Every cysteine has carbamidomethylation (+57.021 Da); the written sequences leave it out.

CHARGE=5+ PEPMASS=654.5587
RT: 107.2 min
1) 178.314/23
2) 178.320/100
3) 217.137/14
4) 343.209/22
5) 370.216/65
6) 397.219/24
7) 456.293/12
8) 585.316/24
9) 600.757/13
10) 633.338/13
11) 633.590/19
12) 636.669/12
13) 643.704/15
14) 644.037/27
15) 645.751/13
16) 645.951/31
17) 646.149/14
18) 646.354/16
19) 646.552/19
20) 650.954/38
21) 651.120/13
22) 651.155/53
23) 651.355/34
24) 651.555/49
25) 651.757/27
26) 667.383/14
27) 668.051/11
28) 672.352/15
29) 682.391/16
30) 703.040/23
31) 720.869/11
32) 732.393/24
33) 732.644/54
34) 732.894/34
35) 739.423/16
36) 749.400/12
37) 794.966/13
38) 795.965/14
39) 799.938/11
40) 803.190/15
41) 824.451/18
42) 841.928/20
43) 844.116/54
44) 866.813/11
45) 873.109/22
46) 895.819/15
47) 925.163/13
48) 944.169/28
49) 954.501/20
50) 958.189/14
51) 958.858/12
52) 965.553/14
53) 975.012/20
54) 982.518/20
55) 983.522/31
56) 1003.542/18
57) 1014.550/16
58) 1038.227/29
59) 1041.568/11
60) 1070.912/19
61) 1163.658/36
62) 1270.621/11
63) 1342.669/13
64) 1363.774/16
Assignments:
343.209 → y3
456.293 → y4
739.423 → y6
370.216 → y6^2
824.451 → z7
1003.542 → z18^2
703.040 → z19^3
866.813 → z24^3
895.819 → z25^3
844.116 → b24^3
585.316 → c5
672.352 → c6
1163.658 → c11
1363.774 → c13
682.391 → c13^2
794.966 → c15^2
643.704 → c18^3
667.383 → c19^3
944.169 → c26^3
1342.669 → z12+H
217.137 → a2
650.954 → p-H2O^5
651.155 → p-NH3^5
644.037 → c18^3 iso1
651.355 → p-NH3^5 iso1
651.555 → p-NH3^5 iso2
651.757 → p-NH3^5 iso3
Candidate peptides:
* MIHVSSAPLPLTVKPKPDAYPADTPWLPAR (90%)
Modified residues: none | Molecular formula: C152H238N38O40S | Calculated monoisotopic mass: 3267.7478 Da | Explained intensity: 47% | Backbone bonds with an ion: 12 of 29 | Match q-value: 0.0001 | Measured neutral mass: 3267.757 Da | Order not fixed by the main ion series: M1-S5, A7-L11, K14-P15, K16-D18, Y20-D23, P25-W26, P28-R30

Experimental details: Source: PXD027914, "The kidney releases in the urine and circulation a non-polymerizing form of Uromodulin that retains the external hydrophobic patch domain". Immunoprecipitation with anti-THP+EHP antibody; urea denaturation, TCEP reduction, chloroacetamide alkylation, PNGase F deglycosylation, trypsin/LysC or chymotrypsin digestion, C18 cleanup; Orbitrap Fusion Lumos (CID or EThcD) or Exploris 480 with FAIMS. Sample details: organism: Homo sapiens; method: Orbitrap Fusion Lumos, trypsin digest, EThcD. The proteins had been digested by trypsin. Tandem mass spectra were obtained by EThcD.